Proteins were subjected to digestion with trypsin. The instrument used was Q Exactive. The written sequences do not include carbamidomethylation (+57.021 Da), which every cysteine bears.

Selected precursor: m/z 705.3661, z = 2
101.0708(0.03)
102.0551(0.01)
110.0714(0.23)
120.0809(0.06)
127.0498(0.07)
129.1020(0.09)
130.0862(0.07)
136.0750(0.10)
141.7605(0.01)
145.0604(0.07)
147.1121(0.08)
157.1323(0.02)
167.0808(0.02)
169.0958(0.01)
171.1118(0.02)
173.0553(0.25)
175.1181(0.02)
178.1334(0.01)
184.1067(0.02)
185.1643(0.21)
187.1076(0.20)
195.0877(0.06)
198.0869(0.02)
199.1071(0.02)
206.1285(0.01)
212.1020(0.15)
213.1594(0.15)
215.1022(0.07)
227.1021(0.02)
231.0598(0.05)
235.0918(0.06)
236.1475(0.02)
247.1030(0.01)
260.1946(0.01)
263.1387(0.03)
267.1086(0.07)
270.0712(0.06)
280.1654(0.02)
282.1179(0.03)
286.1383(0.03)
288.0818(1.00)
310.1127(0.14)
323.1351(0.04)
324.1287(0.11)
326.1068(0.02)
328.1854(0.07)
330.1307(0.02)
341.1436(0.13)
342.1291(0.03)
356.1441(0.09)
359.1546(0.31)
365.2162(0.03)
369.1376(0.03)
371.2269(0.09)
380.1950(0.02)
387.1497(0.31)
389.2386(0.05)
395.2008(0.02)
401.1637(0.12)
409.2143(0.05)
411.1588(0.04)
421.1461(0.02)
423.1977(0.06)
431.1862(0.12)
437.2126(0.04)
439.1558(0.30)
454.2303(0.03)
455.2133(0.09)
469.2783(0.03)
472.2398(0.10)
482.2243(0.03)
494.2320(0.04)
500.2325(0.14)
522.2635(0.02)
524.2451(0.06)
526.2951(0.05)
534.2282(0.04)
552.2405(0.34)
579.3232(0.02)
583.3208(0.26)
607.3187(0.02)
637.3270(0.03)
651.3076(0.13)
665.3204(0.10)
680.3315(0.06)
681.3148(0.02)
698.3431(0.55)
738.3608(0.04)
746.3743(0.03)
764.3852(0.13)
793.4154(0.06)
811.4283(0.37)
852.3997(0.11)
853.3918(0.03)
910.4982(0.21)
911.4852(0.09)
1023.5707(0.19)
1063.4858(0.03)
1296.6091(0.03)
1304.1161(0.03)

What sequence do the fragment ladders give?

Given a precursor m/z of 705.3661 and a charge of 2+, the neutral mass equals 1408.718 Da.

y series, C-terminal end first, starting from the mass of water plus a proton (19.018):
y1 147.1121: +128.0943 = K
y2 260.1946: +113.0825 = L/I
y3 389.2386: +129.0440 = E
y4 526.2951: +137.0565 = H
y5 583.3208: +57.0257 = G
y6 698.3431: +115.0223 = a mass that would fit D
y7 811.4283: +113.0852 = L/I
y8 910.4982: +99.0699 = V
y9 1023.5707: +113.0725 = L/I
Last y ion to MH+: 386.15 = residues not identified by this step

The b ions, taken from the N-terminus, build up from a proton (1.007):
b2 173.0553: +172.0480 = perhaps D + G (order unknown)
b3 288.0818: +115.0265 = D
b4 387.1497: +99.0679 = V
b5 500.2325: +113.0828 = L/I

What the steps support is (172.0480 Da)DVLVL(115.0223 Da)GHELK; they leave the rest open. L is written for L/I.

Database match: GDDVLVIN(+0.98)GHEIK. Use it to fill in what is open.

GD weighs 172.048, for the gap of 172.0480.
N(+0.98) weighs 115.027, for the gap of 115.0223.
Total: 1408.720 Da calculated, 1408.718 Da from the precursor.

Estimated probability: 0.99
Peak assignments:
b(3)	288.08
y(6)	698.34
y(7)	811.43
a(4)	359.15
b(4)	387.15
internal-N(+0.98)GHE	439.16
y(5)	583.32
b(2)	173.06
immonium H	110.07
y(8)	910.50
internal-VL-CO	185.16
internal-DV-CO	187.11
y(9)	1023.57
internal-VL	213.16
internal-N(+0.98)GH	310.11
b(5)	500.23
internal-GHE	324.13
a(5)	472.24
y(1)-H2O	129.10
y(3)-H2O	371.23
y(1)	147.11
internal-HE	267.11
internal-DV	215.10
internal-DVL	328.19
a(2)	145.06
y(1)-NH3	130.09
internal-IN(+0.98)GH	423.20
y(7)-H2O	793.42
internal-GH	195.09
b(3)-H2O	270.07
y(6)-H2O	680.33
y(4)	526.30
y(3)	389.24
internal-DD	231.06
internal-GHEI	437.21
b(5)-H2O	482.22
b(4)-H2O	369.14
internal-IN(+0.98)G	286.14
internal-DDV	330.13
y(6)-NH3	681.31
y(2)	260.19
immonium E	102.06